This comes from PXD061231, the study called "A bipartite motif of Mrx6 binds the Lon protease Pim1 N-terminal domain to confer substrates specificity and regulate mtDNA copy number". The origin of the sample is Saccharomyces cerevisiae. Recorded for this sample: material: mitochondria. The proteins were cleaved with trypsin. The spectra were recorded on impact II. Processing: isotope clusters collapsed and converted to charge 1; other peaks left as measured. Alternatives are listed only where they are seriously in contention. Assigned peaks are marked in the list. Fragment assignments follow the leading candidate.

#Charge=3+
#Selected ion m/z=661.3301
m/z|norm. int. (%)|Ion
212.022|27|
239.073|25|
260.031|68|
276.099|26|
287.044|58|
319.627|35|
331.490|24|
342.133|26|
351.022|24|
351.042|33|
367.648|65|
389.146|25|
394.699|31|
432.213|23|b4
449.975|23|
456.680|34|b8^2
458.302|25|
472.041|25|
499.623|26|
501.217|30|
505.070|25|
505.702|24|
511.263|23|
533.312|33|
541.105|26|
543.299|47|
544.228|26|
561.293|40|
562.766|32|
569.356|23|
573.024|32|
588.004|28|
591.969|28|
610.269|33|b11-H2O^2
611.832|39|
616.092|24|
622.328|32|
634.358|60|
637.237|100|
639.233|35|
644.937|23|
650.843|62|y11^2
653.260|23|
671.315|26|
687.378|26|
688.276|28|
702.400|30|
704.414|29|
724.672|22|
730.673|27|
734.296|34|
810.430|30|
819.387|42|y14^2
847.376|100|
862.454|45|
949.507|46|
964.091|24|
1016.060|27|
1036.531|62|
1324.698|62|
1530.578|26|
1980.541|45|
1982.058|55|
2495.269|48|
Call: RSTSYSDDPLDKEDIIK [90%]
Theoretical neutral mass: 1980.9640 Da
Precursor mass error: +2.2 ppm
Matched intensity: 8%
Backbone bonds with an ion: 4 of 16
Taxon: Saccharomyces cerevisiae
Observed mass: 1980.968 Da
Order not fixed by the main ion series: R1-T3, Y5-S6, P9-K17